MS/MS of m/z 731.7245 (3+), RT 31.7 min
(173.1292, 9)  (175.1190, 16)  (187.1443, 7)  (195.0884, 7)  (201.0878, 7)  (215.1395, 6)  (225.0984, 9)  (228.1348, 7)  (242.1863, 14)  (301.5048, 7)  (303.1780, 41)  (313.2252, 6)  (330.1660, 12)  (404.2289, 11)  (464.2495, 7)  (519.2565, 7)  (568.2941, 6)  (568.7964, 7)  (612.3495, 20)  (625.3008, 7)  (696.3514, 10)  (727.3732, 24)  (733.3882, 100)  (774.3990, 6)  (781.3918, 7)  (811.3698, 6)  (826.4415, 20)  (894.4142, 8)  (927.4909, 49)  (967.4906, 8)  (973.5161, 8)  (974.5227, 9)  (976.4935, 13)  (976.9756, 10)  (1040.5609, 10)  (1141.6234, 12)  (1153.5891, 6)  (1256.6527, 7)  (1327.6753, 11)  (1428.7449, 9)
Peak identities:
| m/z | ion |
|---|---|
| 612.3495 | y5 |
| 727.3732 | y6 |
| 826.4415 | y7 |
| 927.4909 | y8 |
| 464.2495 | y8^2 |
| 1040.5609 | y9 |
| 1141.6234 | y10 |
| 1256.6527 | y11 |
| 1327.6753 | y12 |
| 1428.7449 | y13 |
| 976.4935 | y18^2 |
| 242.1863 | b2 |
| 313.2252 | b3 |
| 1153.5891 | b11 |
| 967.4906 | b18^2 |
| 774.3990 | y14-H2O^2 |
| 568.2941 | b11-H2O^2 |
| 187.1443 | TI-CO internal |
| 201.0878 | AE internal |
| 215.1395 | TI internal |
| 225.0984 | SH internal |
| 330.1660 | DTI internal |
| 568.7964 | b11-H2O^2 13C |
Assignment: LKAEVSHTADTITVDGH[Carbamidomethyl]TIK
Confidence: more likely than not
Observed mass: 2192.152 Da

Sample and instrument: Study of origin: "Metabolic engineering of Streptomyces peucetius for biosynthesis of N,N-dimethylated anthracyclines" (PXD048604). Source species: Streptomyces peucetius subsp. caesius. Digested with trypsin. The peptide ions were fragmented by HCD; the mass spectrometer was Q Exactive HF.